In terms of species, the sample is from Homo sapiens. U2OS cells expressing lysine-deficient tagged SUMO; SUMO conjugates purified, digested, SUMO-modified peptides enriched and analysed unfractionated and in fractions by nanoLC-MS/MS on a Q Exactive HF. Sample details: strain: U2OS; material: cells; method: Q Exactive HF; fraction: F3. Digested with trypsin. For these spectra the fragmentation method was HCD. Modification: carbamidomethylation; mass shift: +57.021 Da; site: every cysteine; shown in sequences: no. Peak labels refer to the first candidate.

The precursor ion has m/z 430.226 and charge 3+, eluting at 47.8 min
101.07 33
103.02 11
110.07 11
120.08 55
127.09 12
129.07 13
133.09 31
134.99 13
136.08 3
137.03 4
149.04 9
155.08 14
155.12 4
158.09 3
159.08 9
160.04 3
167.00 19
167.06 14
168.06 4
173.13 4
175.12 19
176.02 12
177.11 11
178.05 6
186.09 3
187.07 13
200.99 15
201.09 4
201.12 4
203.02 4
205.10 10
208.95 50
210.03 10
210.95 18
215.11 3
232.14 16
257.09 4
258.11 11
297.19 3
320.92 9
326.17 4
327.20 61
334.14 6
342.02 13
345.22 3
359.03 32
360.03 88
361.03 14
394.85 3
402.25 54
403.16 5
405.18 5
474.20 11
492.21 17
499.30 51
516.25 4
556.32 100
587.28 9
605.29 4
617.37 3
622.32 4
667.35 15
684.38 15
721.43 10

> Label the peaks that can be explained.
- 175.12: y1
- 232.14: y2
- 345.22: y3
- 402.25: y4
- 499.30: y5
- 556.32: y6
- 684.38: y7
- 205.10: b2
- 334.14: b3
- 405.18: b4
- 492.21: b5
- 605.29: b6
- 158.09: y1-NH3
- 215.11: y2-NH3
- 667.35: y7-NH3
- 474.20: b5-H2O
- 587.28: b6-H2O
- 258.11: int(GEA)
- 101.07: imm(Q)
- 120.08: imm(F)

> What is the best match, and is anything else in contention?
1. FGEASLQGPGLGR [high]

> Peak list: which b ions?
b2, b3, b4, b5 and b6.

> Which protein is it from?
Zinc finger and SCAN domain-containing protein 25 (ZSCAN25, Q6NSZ9), residues 296 to 308.

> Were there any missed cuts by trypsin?
No site was missed.